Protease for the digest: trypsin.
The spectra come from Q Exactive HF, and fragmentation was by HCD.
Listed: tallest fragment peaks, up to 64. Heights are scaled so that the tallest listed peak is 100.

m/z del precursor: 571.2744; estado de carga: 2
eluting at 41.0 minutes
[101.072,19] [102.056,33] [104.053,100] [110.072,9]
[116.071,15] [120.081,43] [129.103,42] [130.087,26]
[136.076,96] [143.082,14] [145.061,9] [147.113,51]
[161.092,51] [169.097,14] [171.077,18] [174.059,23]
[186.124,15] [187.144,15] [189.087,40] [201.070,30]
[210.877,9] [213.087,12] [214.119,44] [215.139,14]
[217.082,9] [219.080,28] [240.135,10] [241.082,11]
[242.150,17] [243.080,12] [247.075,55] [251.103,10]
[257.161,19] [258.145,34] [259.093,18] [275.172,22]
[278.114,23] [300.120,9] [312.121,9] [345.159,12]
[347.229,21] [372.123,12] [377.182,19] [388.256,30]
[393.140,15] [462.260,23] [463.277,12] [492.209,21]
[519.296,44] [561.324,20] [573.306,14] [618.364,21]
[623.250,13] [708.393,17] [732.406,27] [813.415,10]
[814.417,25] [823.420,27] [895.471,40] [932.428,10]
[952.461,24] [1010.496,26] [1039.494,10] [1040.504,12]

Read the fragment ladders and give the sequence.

The neutral mass of the precursor (m/z 571.2744, 2+) is 1140.534 Da.

y series, C-terminal end first, starting from the mass of water plus a proton (19.018):
y1 147.113: +128.095 = K
y2 275.172: +128.059 = Q
y3 388.256: +113.084 = L/I
y4 519.296: +131.040 = M
y5 618.364: +99.068 = V
y6 732.406: +114.042 = N
y7 895.471: +163.065 = Y
y8 1010.496: +115.025 = D
Subtracting the last y ion from MH+: 131.05 = M

b ions, from the N-terminus, starting at a proton (1.007):
b2 247.075: +246.068 = a gap consistent with D + M
b(n) 623.250: +376.175 = an open gap

The match is the peptide MDYNVMLQK. Its calculated mass is 1140.531 Da. These steps cannot tell L from I.

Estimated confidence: 99%
Assigned peaks:
104.05	immonium M
136.08	immonium Y
247.08	b2+
147.11	y1+
519.30	y4+
129.10	y1-H2O+
895.47	y7+
258.15	y2-NH3+
388.26	y3+
219.08	a2+
732.41	y6+
1010.50	y8+
130.09	y1-NH3+
275.17	y2+
618.36	y5+
492.21	DYNV internal
257.16	y2-H2O+
377.18	YNV internal
101.07	immonium Q
393.14	DYN internal
623.25	b5+
345.16	NVM internal